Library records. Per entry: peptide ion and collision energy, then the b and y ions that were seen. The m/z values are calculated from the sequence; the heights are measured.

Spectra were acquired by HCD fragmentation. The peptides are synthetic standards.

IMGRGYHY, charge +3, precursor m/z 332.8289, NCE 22
442.198,1.00 = y7(2+)
376.677,0.23 = y6(2+)
182.081,0.04 = y1
319.140,0.02 = y2
408.203,0.01 = b7(2+)
752.347,0.01 = y6
245.132,0.01 = b2
539.225,0.01 = y4
678.339,0.01 = b6
348.167,0.01 = y5(2+)
482.203,0.01 = y3

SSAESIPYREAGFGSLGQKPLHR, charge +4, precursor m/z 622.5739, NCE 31
638.343,1.00 = y17(3+)
771.741,0.77 = y21(3+)
676.038,0.39 = y18(3+)
705.048,0.35 = y19(3+)
522.315,0.34 = y4
748.062,0.27 = y20(3+)
175.071,0.26 = b2
957.011,0.14 = y17(2+)
175.119,0.14 = y1
835.490,0.11 = y7
800.752,0.09 = y22(3+)
418.248,0.07 = y7(2+)
375.151,0.06 = b4
650.410,0.05 = y5
546.817,0.05 = y10(2+)
462.183,0.04 = b5
648.862,0.03 = y12(2+)
246.108,0.03 = b3
688.345,0.03 = b20(3+)
698.331,0.02 = b13(2+)
496.246,0.02 = b9(2+)
325.708,0.02 = y5(2+)
389.738,0.02 = y6(2+)

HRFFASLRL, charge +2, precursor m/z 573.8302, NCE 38
853.493,1.00 = y7
132.102,0.48 = y1
294.167,0.36 = b2
746.373,0.28 = b6
706.425,0.24 = y6
373.690,0.20 = b6(2+)
330.174,0.18 = b5(2+)
508.283,0.17 = b8(2+)

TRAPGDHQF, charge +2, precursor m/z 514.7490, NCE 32
598.294,1.00 = b6
432.210,0.76 = b8(2+)
735.353,0.70 = b7
368.180,0.40 = b7(2+)
294.145,0.09 = y2
431.204,0.08 = y3
166.086,0.07 = y1
329.193,0.06 = b3
258.156,0.06 = b2
700.305,0.06 = y6
483.267,0.04 = b5
771.342,0.04 = y7

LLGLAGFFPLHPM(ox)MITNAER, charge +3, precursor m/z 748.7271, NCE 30
924.450,1.00 = y16(2+)
888.932,0.90 = y15(2+)
284.197,0.85 = b3
1009.503,0.75 = y18(2+)
713.352,0.70 = y12(2+)
1078.502,0.68 = y9
227.175,0.52 = b2
786.887,0.41 = y13(2+)
608.284,0.19 = y10(2+)
860.421,0.16 = y14(2+)
1425.698,0.11 = y12
1215.561,0.11 = y10
980.992,0.09 = y17(2+)
175.119,0.08 = y1
539.755,0.07 = y9(2+)
468.318,0.06 = b5
397.281,0.06 = b4
771.404,0.06 = b14(2+)
590.289,0.03 = y5
1066.045,0.02 = y19(2+)
703.373,0.02 = y6

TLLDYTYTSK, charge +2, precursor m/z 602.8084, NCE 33
990.478,1.00 = y8
215.139,0.96 = b2
877.394,0.70 = y7
762.367,0.46 = y6
335.193,0.45 = y3
498.256,0.33 = y4
599.304,0.31 = y5
234.145,0.19 = y2
147.113,0.08 = y1
328.223,0.04 = b3
443.250,0.03 = b4
1103.562,0.02 = y9
300.155,0.01 = y5(2+)
495.743,0.01 = y8(2+)
606.313,0.01 = b5

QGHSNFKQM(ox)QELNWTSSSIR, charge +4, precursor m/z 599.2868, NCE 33
549.299,1.00 = y5
650.347,0.46 = y6
462.267,0.26 = y4
175.119,0.12 = y1
836.426,0.11 = y7
375.235,0.10 = y3
779.857,0.08 = b13(2+)
666.294,0.07 = b11(2+)
671.290,0.06 = b6
722.836,0.05 = b12(2+)
950.469,0.04 = y8
323.146,0.04 = b3
537.743,0.03 = b9(2+)
186.087,0.02 = b2
691.334,0.02 = y17(3+)
799.385,0.02 = b7
601.772,0.01 = b10(2+)
288.203,0.01 = y2
575.286,0.01 = y14(3+)

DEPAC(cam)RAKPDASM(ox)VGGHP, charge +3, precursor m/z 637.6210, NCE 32
556.264,1.00 = y11(2+)
116.071,0.76 = y1
245.077,0.51 = b2
833.893,0.49 = y16(2+)
492.216,0.31 = y10(2+)
785.367,0.23 = y15(2+)
928.431,0.22 = b8
898.396,0.12 = b17(2+)
898.414,0.12 = y17(2+)
367.172,0.12 = y4
771.345,0.11 = y8
983.425,0.11 = y10
570.759,0.11 = b10(2+)
700.308,0.10 = y7
466.241,0.09 = y5
253.130,0.09 = y2
829.867,0.09 = b16(2+)
886.372,0.07 = y9
606.277,0.05 = b11(2+)
800.336,0.05 = b7
613.276,0.05 = y6
513.245,0.05 = b9(2+)
443.690,0.04 = y9(2+)
801.356,0.04 = b15(2+)
310.151,0.04 = y3
342.130,0.04 = b3
749.848,0.03 = y14(2+)
649.793,0.02 = b12(2+)
723.311,0.02 = b13(2+)
729.298,0.02 = b6
413.167,0.02 = b4
350.658,0.02 = y7(2+)

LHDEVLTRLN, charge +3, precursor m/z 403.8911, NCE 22
503.294,1.00 = y4
594.288,0.76 = b5
495.220,0.48 = b4
616.378,0.38 = y5
308.692,0.18 = y5(2+)
133.061,0.14 = y1
251.150,0.10 = b2
402.246,0.08 = y3
482.764,0.06 = b8(2+)
539.306,0.05 = b9(2+)
366.177,0.04 = b3
707.372,0.04 = b6
252.150,0.04 = y4(2+)
354.190,0.02 = b6(2+)
246.145,0.02 = y2
248.114,0.02 = b4(2+)

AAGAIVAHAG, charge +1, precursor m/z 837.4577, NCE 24
762.426,1.00 = b9
691.389,0.81 = b8
284.135,0.54 = y3
355.172,0.44 = y4
554.330,0.28 = b7
454.241,0.26 = y5
483.293,0.16 = b6
695.383,0.10 = y8
384.224,0.09 = b5
271.140,0.07 = b4
567.325,0.04 = y6

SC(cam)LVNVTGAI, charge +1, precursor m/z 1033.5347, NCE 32
361.154,1.00 = b3
248.070,0.57 = b2
673.334,0.44 = b6
460.222,0.38 = b4
574.265,0.22 = b5
361.208,0.14 = y4
774.381,0.06 = b7
902.440,0.05 = b9
831.403,0.05 = b8

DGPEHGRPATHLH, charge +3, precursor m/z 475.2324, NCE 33
156.077,1.00 = y1
513.273,0.27 = y9(2+)
578.268,0.21 = b11(2+)
444.744,0.19 = y8(2+)
577.794,0.16 = y10(2+)
269.161,0.11 = y2
626.321,0.09 = y11(2+)
507.267,0.05 = y4
634.810,0.05 = b12(2+)
173.056,0.04 = b2
375.170,0.03 = b7(2+)
675.357,0.03 = y6
270.108,0.03 = b3
406.220,0.02 = y3
509.739,0.02 = b10(2+)
536.210,0.02 = b5
338.182,0.02 = y6(2+)
1018.470,0.02 = b10
654.831,0.01 = y12(2+)
399.151,0.01 = b4
416.233,0.01 = y7(2+)
888.480,0.01 = y8
749.333,0.01 = b7
459.215,0.01 = b9(2+)
1155.529,0.01 = b11
593.231,0.01 = b6

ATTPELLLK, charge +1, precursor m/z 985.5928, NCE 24
712.460,1.00 = y6
839.487,0.97 = b8
726.403,0.90 = b7
373.281,0.32 = y3
813.508,0.27 = y7
486.365,0.25 = y4
613.319,0.24 = b6

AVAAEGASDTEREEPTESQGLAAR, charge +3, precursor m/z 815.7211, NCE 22
1002.467,1.00 = y19(2+)
1066.988,0.54 = y20(2+)
1138.025,0.50 = y22(2+)
938.438,0.45 = y17(2+)
515.270,0.43 = y10(2+)
171.113,0.37 = b2
242.150,0.37 = b3
1102.507,0.29 = y21(2+)
1029.532,0.27 = y10
973.956,0.26 = y18(2+)
442.230,0.25 = b5
708.815,0.24 = b14(2+)
313.187,0.23 = b4
894.922,0.12 = y16(2+)
702.389,0.11 = y7
570.288,0.10 = b7
1416.624,0.09 = b14
837.408,0.09 = y15(2+)
499.251,0.09 = b6
487.299,0.07 = y5
644.294,0.06 = b13(2+)
722.363,0.06 = y13(2+)
317.193,0.05 = y3
807.866,0.05 = b16(2+)
831.432,0.05 = y8
786.884,0.04 = y14(2+)
615.357,0.04 = y6
932.480,0.03 = y9
657.320,0.03 = b8
579.773,0.03 = b12(2+)
246.156,0.03 = y2
175.119,0.03 = y1
757.342,0.03 = b15(2+)
772.347,0.02 = b9
872.387,0.02 = b17(2+)
873.395,0.02 = b10
1287.581,0.02 = b13
1287.618,0.02 = y12
1158.575,0.02 = y11
1064.985,0.02 = b21(2+)
979.932,0.02 = b19(2+)
1100.504,0.02 = b22(2+)
430.277,0.01 = y4